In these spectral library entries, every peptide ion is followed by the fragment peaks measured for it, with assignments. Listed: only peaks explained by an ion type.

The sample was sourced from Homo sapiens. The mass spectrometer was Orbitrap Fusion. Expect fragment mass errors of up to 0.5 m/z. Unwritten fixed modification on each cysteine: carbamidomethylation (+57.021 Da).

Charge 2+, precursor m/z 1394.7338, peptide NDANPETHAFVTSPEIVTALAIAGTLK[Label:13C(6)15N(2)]
(415.1 41%) "b4"
(426.3 55%) "y4"
(497.3 89%) "y5"
(610.3 61%) "y6"
(681.4 53%) "y7"
(806.1 40%) "b15^2"
(861.3 34%) "b8-18"
(862.3 44%) "b8-17"
(865.5 34%) "y9"
(879.4 64%) "b8"
(880.3 41%) "b8+i"
(950.4 90%) "b9"
(951.4 59%) "b9+i"
(966.5 36%) "y10"
(1097.4 84%) "b10"
(1098.4 60%) "b10+i"
(1187.9 97%) "y23^2"
(1196.5 100%) "b11"
(1197.5 67%) "b11+i"
(1280.5 47%) "y25^2 or b12-17"
(1384.6 39%) "b13"
(1385.8 81%) "parent-18^2"
(1404.8 79%) "y14"
(1405.8 55%) "y14+i"
(1491.7 44%) "y15"
(1492.8 40%) "y15+i"
(1592.8 79%) "y16"
(1593.8 80%) "y16+i"
(1838.9 37%) "y18"
(1839.9 49%) "y18+i"
Confidence in the match: 99%